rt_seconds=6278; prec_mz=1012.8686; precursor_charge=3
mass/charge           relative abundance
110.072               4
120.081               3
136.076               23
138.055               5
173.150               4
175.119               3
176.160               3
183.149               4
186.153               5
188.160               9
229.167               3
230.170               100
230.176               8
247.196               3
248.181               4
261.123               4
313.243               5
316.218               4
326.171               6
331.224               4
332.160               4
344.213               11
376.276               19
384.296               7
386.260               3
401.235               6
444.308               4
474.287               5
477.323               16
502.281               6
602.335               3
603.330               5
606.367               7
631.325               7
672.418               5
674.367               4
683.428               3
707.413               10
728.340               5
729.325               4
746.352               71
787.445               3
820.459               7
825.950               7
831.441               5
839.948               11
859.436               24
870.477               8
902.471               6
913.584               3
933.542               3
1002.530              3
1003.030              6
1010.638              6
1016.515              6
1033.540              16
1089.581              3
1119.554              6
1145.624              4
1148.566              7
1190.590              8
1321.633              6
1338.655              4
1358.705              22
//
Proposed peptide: [+229.1629]-NGTEDLPYAMK[+229.1629]PIDYYTETK[+229.1629] - 0.99
Precursor error: +2.3 ppm
Bond coverage: 17 of 19
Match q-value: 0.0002
Organism: Homo sapiens
Stretches of unproven order: P7-Y8, P12-I13
Identified fragments: immonium Y at 136.076; tag ion at 230.170; internal PY at 261.123; a_1 at 316.218; internal DLP at 326.171; internal PYA at 332.160; b_1 at 344.213; y_1 at 376.276; b_2 at 401.235; a_3 at 474.287; y_2 at 477.323; b_3 at 502.281; a_4 at 603.330; y_3 at 606.367; b_4 at 631.325; internal K[+229.1629]PID at 683.428; y_4 at 707.413; b_5-H2O at 728.340; b_5-NH3 at 729.325; b_5 at 746.352; internal PYAMK[+229.1629] at 820.459; b_11-NH3 2+ at 831.441; b_11 2+ at 839.948; b_6 at 859.436; y_5 at 870.477; b_14 2+ at 1002.530; b_14 2+ iso1 at 1003.030; y_6-NH3 at 1016.515; y_6 at 1033.540; y_14 2+ at 1089.581; b_8 at 1119.554; y_7 at 1148.566; b_9 at 1190.590; b_10 at 1321.633; y_9 at 1358.705

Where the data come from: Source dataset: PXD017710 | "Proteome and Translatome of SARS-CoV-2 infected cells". Sample: Homo sapiens. Sample conditions: run type: fraction series; material: cells; fraction: 4. The protease used was trypsin. Peptides were fragmented with HCD and the spectra were recorded on Q Exactive HF.